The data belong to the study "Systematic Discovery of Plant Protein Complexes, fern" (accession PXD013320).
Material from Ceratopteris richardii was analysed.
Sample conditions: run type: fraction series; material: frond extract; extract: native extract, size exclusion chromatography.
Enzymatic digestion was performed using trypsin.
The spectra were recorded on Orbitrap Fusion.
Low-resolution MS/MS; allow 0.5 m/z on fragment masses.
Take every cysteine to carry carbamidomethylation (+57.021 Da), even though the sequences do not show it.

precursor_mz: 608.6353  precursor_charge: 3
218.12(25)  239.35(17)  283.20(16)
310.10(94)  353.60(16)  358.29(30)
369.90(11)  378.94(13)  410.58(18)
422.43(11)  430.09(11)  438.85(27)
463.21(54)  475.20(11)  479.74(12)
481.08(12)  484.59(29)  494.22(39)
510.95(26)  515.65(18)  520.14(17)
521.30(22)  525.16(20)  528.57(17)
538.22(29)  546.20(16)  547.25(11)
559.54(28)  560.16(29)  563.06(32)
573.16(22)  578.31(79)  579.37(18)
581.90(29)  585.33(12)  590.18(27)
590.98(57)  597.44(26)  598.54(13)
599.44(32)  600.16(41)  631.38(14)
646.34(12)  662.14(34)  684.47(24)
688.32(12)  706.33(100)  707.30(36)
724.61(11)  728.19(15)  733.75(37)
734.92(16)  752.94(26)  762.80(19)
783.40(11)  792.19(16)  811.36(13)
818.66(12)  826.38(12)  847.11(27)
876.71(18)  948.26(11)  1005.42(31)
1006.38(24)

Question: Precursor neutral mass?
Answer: From (m/z − 1.00728) × 3 we get 1822.884 Da.

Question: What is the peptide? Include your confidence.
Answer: {"TAENFVNATGLQGYPGGK": 0.99}

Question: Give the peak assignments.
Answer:
706.33 y7+
578.31 y6+
494.22 b10-H2O++
733.75 b14++
707.30 y7+ iso1
662.14 b6+
563.06 b5+
1005.42 b10+
358.29 y4+
581.90 y12++
560.16 y6-H2O+ or b11++
438.85 y9++
1006.38 b10+ iso1
521.30 y5+
579.37 y6+ iso1
546.20 b5-NH3+
631.38 y13++
688.32 y7-H2O+
826.38 y16++
948.26 b9+

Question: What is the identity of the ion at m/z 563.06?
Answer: That's b5+ at m/z 563.06, in other words the first 5 residues (TAENF), charge 1+.